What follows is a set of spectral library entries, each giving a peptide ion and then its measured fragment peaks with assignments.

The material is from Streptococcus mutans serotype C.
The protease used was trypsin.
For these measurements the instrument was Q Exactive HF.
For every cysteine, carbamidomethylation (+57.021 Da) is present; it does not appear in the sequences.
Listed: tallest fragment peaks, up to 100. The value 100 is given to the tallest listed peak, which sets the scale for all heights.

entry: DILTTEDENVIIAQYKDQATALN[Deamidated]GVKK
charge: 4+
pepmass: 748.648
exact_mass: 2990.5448
mz_array: [1436.767, 1274.681, 1273.726, 1247.689, 1225.626, 1160.103, 1145.600, 1021.539, 931.525, 923.003, 874.977, 849.422, 818.430, 784.438, 730.442, 719.388, 718.881, 716.524, 659.406, 642.362, 636.279, 546.325, 458.191, 431.295, 364.234, 342.204, 275.206, 251.150, 245.074, 231.098, 229.118, 227.176, 215.138]
intensity_array: [14, 11, 11, 14, 15, 11, 15, 58, 53, 12, 47, 11, 41, 16, 12, 10, 10, 11, 10, 16, 11, 56, 10, 52, 40, 9, 12, 36, 11, 10, 100, 12, 31]
assignment: ["y13", null, "y12", null, null, "y21++", "y11", null, "y17++", "y17-NH3++", "y16++", null, "y15++", null, "y7", "y13++ isotope", "y13++", null, "y6", null, null, "y5", null, "y4", null, "b3", "y2", null, "int(ED)", "int(TE)", "b2", "int(IL)", "int(LT)"]
Estimated probability: 99%